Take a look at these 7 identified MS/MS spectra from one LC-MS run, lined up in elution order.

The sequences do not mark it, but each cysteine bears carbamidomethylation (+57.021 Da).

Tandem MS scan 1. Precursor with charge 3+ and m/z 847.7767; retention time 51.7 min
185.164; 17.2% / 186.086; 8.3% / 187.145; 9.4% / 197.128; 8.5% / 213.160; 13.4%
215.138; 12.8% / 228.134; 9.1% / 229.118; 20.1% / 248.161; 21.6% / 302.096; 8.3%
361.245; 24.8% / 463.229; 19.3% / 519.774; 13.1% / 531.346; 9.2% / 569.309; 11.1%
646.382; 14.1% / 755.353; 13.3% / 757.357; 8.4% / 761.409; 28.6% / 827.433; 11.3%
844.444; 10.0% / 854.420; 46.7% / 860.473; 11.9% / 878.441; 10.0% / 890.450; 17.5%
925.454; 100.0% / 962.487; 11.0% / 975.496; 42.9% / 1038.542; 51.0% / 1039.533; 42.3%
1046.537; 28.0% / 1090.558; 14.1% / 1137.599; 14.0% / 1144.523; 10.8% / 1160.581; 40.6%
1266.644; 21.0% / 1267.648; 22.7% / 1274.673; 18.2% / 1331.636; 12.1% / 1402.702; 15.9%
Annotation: internal IV-CO = 185.16; internal NA = 186.09; internal LT-CO = 187.15; internal LT-H2O = 197.13; internal IV = 213.16; internal LT = 215.14; internal LN = 228.13; internal VE = 229.12; y2+ = 248.16; internal DDA = 302.10; y3+ = 361.25; b10++ = 463.23; b11++ = 519.77; y5+ = 531.35; b12++ = 569.31; y6+ = 646.38; b8+ = 755.35; y7+ = 761.41; b9+ = 854.42; y8+ = 860.47; b10+ = 925.45; y9+ = 975.50; b11+ = 1038.54; y10+ = 1046.54; b12+ = 1137.60; y11+ = 1160.58; b13+ = 1266.64; b13+ iso1 = 1267.65; y13+ = 1402.70
Interpretation: AMVSHTAGVAIVELNADVDDAVLTK as its M+2 isotope, very strong, 99%
Intensity explained: 80%
Backbone bonds with an ion: 15 of 24

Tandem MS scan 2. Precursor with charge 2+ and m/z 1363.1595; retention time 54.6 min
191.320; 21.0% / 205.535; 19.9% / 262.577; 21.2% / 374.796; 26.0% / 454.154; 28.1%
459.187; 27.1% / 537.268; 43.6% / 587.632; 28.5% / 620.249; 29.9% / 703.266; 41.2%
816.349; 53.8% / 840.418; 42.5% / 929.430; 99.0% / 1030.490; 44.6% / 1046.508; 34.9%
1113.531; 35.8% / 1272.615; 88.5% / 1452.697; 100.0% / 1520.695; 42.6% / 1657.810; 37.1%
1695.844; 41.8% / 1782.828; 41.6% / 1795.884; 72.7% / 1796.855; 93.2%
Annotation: y4+ = 537.27; b6+ = 703.27; b7+ = 816.35; y7+ = 840.42; b8+ = 929.43; b9+ = 1030.49; y10+ = 1113.53; b11+ = 1272.62; y13+ = 1452.70; y16+ = 1795.88
Interpretation: GQYGHCLITLEPLESGEGFVFENK as its M+1 isotope, strong, 90%
Intensity explained: 56%
Backbone bonds with an ion: 8 of 23

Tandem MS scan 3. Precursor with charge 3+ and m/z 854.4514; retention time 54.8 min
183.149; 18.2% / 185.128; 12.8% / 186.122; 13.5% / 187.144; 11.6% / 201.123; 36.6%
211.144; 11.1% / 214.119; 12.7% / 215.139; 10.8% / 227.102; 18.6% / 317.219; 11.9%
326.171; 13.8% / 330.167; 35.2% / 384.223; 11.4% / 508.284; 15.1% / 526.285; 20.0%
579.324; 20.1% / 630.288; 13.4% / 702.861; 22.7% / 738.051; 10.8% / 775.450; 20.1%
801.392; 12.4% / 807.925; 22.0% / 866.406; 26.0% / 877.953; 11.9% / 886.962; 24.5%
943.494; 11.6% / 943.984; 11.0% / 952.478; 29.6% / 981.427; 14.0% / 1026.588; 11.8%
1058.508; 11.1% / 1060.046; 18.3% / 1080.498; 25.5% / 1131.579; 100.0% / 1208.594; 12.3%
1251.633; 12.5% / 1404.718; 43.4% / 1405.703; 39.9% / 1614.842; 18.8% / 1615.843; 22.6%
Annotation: internal PL-CO = 183.15; internal LT-CO = 187.14; b2+ = 201.12; internal PL = 211.14; internal LT = 215.14; b3+ = 330.17; b5-H2O+ = 526.29; y12++ = 702.86; y14++ = 807.93; y7+ = 866.41; y16-H2O++ = 877.95; y16++ = 886.96; y17++ = 952.48; y8+ = 981.43; y9+ = 1080.50; y10+ = 1208.59; y12+ = 1404.72; y14+ = 1614.84; y14+ iso1 = 1615.84
Interpretation: SIELTIMGTPLPVKVDGNEDYIR as its M+1 isotope, strong, 90%
Intensity explained: 51%
Backbone bonds with an ion: 10 of 22

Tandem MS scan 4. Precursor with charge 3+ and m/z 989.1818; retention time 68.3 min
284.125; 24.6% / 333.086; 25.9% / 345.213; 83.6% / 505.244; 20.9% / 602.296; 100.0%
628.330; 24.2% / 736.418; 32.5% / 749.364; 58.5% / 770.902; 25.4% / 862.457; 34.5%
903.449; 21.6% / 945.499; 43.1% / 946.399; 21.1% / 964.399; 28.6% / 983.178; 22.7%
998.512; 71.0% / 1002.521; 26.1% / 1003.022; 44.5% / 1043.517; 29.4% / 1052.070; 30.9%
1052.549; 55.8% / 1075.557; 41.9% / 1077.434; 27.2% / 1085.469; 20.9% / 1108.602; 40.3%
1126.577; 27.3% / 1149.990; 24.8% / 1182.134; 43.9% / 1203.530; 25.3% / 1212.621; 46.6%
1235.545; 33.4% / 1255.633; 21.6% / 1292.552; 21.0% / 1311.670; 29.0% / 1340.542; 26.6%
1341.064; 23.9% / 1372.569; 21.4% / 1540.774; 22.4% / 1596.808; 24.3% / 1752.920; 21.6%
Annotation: y3+ = 345.21; y4+ = 505.24; y5+ = 602.30; b10++ = 628.33; b6+ = 736.42; y6+ = 749.36; b13++ = 770.90; y7+ = 862.46; b16++ = 945.50; parent-NH3+++ = 983.18; b8+ = 998.51; b17++ = 1002.52; b17++ iso1 = 1003.02; b18++ = 1052.07; y9+ = 1075.56; b19++ = 1108.60; b20++ = 1182.13; y10+ = 1212.62; b10+ = 1255.63; y11+ = 1311.67; b13+ = 1540.77; y14+ = 1596.81; b15+ = 1752.92
Interpretation: RGVYFIFDKEIGDLVHNVIFPCPTK as its M+1 isotope, strong, 90%
Intensity explained: 66%
Backbone bonds with an ion: 14 of 24

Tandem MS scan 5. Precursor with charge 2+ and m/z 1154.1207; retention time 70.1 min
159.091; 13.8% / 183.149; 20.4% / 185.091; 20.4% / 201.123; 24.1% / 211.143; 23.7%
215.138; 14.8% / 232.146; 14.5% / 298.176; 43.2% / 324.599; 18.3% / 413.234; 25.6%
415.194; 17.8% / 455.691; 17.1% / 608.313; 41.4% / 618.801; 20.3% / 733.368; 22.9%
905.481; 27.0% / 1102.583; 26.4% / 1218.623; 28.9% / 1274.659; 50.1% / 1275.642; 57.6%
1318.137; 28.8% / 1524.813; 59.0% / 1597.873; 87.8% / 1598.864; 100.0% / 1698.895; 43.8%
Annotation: internal PI-CO = 183.15; b2+ = 185.09; internal PI = 211.14; b3+ = 298.18; b5+ = 608.31; y10+ = 1102.58; y12+ = 1274.66; b12+ = 1275.64; y15+ = 1597.87; b15-H2O+ = 1598.86; y16+ = 1698.90
Interpretation: SPIYFTPLIGDALIDTEAIEK as its M+1 isotope, strong, 85% / none of these, very weak, 15%
Intensity explained: 61%
Backbone bonds with an ion: 7 of 20

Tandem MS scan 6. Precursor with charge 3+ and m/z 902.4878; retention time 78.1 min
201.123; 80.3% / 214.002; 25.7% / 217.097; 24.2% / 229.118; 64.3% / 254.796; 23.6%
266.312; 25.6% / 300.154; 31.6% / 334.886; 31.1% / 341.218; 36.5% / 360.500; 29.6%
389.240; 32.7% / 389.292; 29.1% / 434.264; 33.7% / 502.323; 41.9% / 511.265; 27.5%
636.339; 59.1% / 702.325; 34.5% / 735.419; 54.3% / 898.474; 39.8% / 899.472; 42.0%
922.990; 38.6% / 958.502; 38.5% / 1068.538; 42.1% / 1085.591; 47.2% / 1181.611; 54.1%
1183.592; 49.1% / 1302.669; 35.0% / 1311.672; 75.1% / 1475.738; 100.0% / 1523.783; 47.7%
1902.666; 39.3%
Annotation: b3+ = 341.22; y6+ = 636.34; y7+ = 735.42; y8+ = 898.47; y8+ iso1 = 899.47; b11+ = 1068.54; b12+ = 1181.61; y11+ = 1183.59; y13+ = 1311.67
Interpretation: LLNLVGGGDDNIVLGAGDLYVTVFGGR as its M+1 isotope, strong, 90%
Intensity explained: 34%
Backbone bonds with an ion: 8 of 26

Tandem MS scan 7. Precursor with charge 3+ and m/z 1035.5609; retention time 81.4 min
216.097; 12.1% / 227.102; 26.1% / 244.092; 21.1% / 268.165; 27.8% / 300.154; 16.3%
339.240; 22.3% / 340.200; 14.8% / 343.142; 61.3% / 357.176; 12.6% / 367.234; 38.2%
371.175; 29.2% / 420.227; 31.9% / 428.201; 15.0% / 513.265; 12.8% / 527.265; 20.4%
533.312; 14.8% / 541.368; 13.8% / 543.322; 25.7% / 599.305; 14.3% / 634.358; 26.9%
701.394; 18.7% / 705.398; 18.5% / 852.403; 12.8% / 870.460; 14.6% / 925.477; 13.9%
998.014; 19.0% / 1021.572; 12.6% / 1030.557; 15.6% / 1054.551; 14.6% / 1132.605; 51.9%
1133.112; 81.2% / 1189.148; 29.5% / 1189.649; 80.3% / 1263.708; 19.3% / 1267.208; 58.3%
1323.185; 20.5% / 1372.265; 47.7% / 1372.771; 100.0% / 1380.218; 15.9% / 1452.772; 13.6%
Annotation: internal PIG = 268.17; b3-H2O+ = 343.14; internal PIGV = 367.23; internal CPI = 371.18; y3+ = 420.23; y4+ = 533.31; y5+ = 634.36; y6+ = 705.40; y17++ = 998.01; y18++ = 1054.55; y20++ = 1132.61; y20++ iso1 = 1133.11; y21++ = 1189.15; y21++ iso1 = 1189.65; y11+ = 1263.71; y23++ = 1267.21; y25++ = 1372.27; y25++ iso1 = 1372.77
Interpretation: VTCPIGVIGVIFESRPDAFVQIATLCLK as its M+1 isotope, strong, 90%
Intensity explained: 67%
Backbone bonds with an ion: 11 of 27

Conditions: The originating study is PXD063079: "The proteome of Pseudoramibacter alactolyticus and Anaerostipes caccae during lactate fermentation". Species listed for the study: Anaerostipes caccae and Pseudoramibacter alactolyticus. Recorded for this sample: material: cells; time: mid-exponential phase. Protease used: trypsin. For these measurements the instrument was Q Exactive and fragmentation was done by HCD.